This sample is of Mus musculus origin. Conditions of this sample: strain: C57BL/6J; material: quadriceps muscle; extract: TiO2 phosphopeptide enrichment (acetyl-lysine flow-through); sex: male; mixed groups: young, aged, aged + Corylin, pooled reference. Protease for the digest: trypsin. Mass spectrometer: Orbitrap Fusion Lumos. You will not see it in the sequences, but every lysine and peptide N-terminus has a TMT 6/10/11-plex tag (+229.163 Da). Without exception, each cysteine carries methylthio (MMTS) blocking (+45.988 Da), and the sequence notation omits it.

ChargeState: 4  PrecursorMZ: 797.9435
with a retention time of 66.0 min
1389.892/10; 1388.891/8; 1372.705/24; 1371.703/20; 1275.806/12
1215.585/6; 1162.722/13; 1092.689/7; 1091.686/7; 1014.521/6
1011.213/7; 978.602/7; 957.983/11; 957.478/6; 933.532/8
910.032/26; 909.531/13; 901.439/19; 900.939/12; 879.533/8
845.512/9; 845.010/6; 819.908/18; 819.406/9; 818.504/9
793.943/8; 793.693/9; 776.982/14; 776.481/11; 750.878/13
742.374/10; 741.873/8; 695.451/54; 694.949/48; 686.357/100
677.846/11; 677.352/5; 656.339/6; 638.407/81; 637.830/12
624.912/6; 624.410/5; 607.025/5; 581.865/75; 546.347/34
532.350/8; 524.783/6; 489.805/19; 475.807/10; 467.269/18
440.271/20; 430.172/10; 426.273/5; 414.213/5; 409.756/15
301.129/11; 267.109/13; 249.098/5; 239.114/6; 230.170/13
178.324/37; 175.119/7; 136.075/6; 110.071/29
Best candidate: KYEVLALLYHEPPEDDKASQR - 99%
Modifications: only the fixed ones
Molecular formula: C136[13C]12H233N32[15N]3O42
Calculated monoisotopic mass: 3187.7486 Da
Intensity explained: 90%
Backbone bonds with an ion: 14 of 20
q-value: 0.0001
From protein: Calsequestrin-1 (Casq1, O09165)
Organism: Mus musculus
Neutral mass: 3187.745 Da
Residues whose order the peaks leave open: K1-E3, P13-E14, K17-Q20
Explained peaks:
ion	m/z
y1	175.119
y5	818.504
y5²⁺	409.756
y6	933.532
y6²⁺	467.269
y7²⁺	524.783
y9²⁺	637.830
y10	1371.703
y10²⁺	686.357
y11²⁺	750.878
y12²⁺	819.406
y13²⁺	900.939
y14²⁺	957.478
b3	879.533
b3²⁺	440.271
b4	978.602
b4²⁺	489.805
b5	1091.686
b5²⁺	546.347
b6	1162.722
b6²⁺	581.865
b7	1275.806
b7²⁺	638.407
b8	1388.891
b8²⁺	694.949
b9²⁺	776.481
b10²⁺	845.010
b11²⁺	909.531
y10-H2O²⁺	677.352
y10-NH3²⁺	677.846
y11-H2O²⁺	741.873
parent-NH3⁴⁺	793.693
HE-CO internal	239.114
HE-H2O internal	249.098
HE internal	267.109
YH internal	301.129
LYH internal	414.213
YHE internal	430.172
imm(H)	110.071
imm(Y)	136.075
tag ion	230.170
b8²⁺ M+1	695.451
y11-H2O²⁺ M+1	742.374
b9²⁺ M+1	776.982
parent-NH3⁴⁺ M+1	793.943
y12²⁺ M+1	819.908
b10²⁺ M+1	845.512
y13²⁺ M+1	901.439
b11²⁺ M+1	910.032
y14²⁺ M+1	957.983
b5 M+1	1092.689
y10 M+1	1372.705
b8 M+1	1389.892